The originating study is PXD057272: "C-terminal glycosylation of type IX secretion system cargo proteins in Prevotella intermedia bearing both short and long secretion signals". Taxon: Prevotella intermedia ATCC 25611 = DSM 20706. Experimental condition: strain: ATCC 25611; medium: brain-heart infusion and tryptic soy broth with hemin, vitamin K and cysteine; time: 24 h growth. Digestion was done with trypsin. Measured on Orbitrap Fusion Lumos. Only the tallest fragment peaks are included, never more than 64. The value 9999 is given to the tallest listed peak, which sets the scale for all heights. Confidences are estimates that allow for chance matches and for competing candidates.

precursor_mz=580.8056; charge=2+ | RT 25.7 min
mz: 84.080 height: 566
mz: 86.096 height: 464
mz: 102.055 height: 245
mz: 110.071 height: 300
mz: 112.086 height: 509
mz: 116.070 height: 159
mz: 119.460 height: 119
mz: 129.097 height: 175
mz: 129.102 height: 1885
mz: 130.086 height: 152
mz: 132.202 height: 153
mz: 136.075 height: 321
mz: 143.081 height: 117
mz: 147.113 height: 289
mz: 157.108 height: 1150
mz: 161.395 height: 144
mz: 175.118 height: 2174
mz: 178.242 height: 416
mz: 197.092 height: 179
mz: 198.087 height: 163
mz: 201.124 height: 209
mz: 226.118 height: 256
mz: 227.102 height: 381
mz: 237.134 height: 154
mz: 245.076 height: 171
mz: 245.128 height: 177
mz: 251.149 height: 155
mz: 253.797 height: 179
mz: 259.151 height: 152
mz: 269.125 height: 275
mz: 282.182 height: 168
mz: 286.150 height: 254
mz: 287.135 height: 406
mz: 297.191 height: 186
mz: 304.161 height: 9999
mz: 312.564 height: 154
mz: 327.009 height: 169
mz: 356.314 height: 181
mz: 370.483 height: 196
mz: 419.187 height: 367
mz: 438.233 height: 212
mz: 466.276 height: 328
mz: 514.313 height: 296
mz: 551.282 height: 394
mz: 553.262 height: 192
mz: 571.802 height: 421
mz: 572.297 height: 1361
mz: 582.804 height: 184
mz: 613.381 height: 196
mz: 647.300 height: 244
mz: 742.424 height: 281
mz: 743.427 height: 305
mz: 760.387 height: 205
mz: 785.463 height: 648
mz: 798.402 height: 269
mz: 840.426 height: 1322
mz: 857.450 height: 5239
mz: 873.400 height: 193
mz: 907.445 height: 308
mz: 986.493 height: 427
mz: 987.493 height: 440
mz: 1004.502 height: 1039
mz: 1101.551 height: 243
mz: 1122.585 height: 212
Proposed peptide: RPFIVEDER (confident, 99%)
Mods: none | Chemical formula: C51H81N15O16 | Calculated mass: 1159.5986 Da | Mass error: -1.7 ppm | Explained intensity: 72% | Bond coverage: 8 of 8
Peak identities:
mz: 84.080 height: 566 annotation: none
mz: 86.096 height: 464 annotation: imm L/I
mz: 102.055 height: 245 annotation: imm E
mz: 110.071 height: 300 annotation: none
mz: 112.086 height: 509 annotation: imm R-NH3
mz: 116.070 height: 159 annotation: none
mz: 119.460 height: 119 annotation: none
mz: 129.097 height: 175 annotation: none
mz: 129.102 height: 1885 annotation: none
mz: 130.086 height: 152 annotation: none
mz: 132.202 height: 153 annotation: none
mz: 136.075 height: 321 annotation: none
mz: 143.081 height: 117 annotation: none
mz: 147.113 height: 289 annotation: none
mz: 157.108 height: 1150 annotation: y1-H2O+
mz: 161.395 height: 144 annotation: none
mz: 175.118 height: 2174 annotation: y1+
mz: 178.242 height: 416 annotation: none
mz: 197.092 height: 179 annotation: none
mz: 198.087 height: 163 annotation: none
mz: 201.124 height: 209 annotation: none
mz: 226.118 height: 256 annotation: none
mz: 227.102 height: 381 annotation: none
mz: 237.134 height: 154 annotation: b2-NH3+
mz: 245.076 height: 171 annotation: internal ED
mz: 245.128 height: 177 annotation: internal PF
mz: 251.149 height: 155 annotation: none
mz: 253.797 height: 179 annotation: none
mz: 259.151 height: 152 annotation: none
mz: 269.125 height: 275 annotation: none
mz: 282.182 height: 168 annotation: none
mz: 286.150 height: 254 annotation: y2-H2O+
mz: 287.135 height: 406 annotation: y2-NH3+
mz: 297.191 height: 186 annotation: none
mz: 304.161 height: 9999 annotation: y2+
mz: 312.564 height: 154 annotation: none
mz: 327.009 height: 169 annotation: none
mz: 356.314 height: 181 annotation: none
mz: 370.483 height: 196 annotation: none
mz: 419.187 height: 367 annotation: y3+
mz: 438.233 height: 212 annotation: none
mz: 466.276 height: 328 annotation: none
mz: 514.313 height: 296 annotation: b4+
mz: 551.282 height: 394 annotation: none
mz: 553.262 height: 192 annotation: none
mz: 571.802 height: 421 annotation: prec-H2O++
mz: 572.297 height: 1361 annotation: prec-NH3++
mz: 582.804 height: 184 annotation: none
mz: 613.381 height: 196 annotation: b5+
mz: 647.300 height: 244 annotation: y5+
mz: 742.424 height: 281 annotation: b6+
mz: 743.427 height: 305 annotation: none
mz: 760.387 height: 205 annotation: y6+
mz: 785.463 height: 648 annotation: none
mz: 798.402 height: 269 annotation: none
mz: 840.426 height: 1322 annotation: b7-NH3+
mz: 857.450 height: 5239 annotation: b7+
mz: 873.400 height: 193 annotation: none
mz: 907.445 height: 308 annotation: y7+
mz: 986.493 height: 427 annotation: b8+
mz: 987.493 height: 440 annotation: b8+ M+1
mz: 1004.502 height: 1039 annotation: y8+
mz: 1101.551 height: 243 annotation: none
mz: 1122.585 height: 212 annotation: none